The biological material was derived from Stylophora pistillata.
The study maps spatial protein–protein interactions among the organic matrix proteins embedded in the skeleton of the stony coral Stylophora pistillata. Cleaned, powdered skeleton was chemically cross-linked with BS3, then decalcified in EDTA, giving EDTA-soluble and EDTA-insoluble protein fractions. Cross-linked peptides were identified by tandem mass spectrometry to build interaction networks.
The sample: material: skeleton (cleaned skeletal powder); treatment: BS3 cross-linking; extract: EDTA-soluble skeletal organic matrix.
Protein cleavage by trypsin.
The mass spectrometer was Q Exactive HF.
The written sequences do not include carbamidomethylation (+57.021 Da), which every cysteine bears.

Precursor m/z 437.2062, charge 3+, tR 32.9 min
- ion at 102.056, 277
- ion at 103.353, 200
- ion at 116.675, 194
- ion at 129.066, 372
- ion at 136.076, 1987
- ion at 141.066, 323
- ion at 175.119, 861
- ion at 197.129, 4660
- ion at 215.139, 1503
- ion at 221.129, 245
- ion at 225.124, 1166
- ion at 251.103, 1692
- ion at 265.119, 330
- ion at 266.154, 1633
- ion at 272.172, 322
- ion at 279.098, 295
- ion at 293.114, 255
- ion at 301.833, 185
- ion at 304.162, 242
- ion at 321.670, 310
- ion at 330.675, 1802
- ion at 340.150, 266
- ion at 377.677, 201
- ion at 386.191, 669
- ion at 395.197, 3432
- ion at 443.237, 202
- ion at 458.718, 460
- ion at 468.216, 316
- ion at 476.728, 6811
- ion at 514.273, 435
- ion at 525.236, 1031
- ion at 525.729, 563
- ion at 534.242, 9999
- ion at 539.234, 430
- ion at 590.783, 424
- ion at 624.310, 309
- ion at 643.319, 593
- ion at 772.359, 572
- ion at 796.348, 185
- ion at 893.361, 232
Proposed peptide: ELDYEEARER
Reliability: 99%
Mods: none; Bonds covered: 8 of 9; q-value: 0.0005; Observed mass: 1308.597 Da; Stretches of unproven order: A7-R8
Peaks accounted for: 102.056 = a1, 136.076 = imm. Y, 175.119 = y1, 215.139 = a2, 225.124 = b2-H2O, 251.103 = internal DY-CO, 265.119 = internal YE-CO, 266.154 = y4²⁺, 279.098 = internal DY, 293.114 = internal YE, 304.162 = y2, 321.670 = y5-H2O²⁺, 330.675 = y5²⁺, 340.150 = b3-H2O, 386.191 = y6-H2O²⁺, 395.197 = y6²⁺, 443.237 = y3-NH3, 468.216 = y7-NH3²⁺, 476.728 = y7²⁺, 514.273 = y4-NH3, 525.236 = y8-H2O²⁺, 525.729 = y8-NH3²⁺, 534.242 = y8²⁺, 590.783 = y9²⁺, 643.319 = y5-NH3, 772.359 = y6-NH3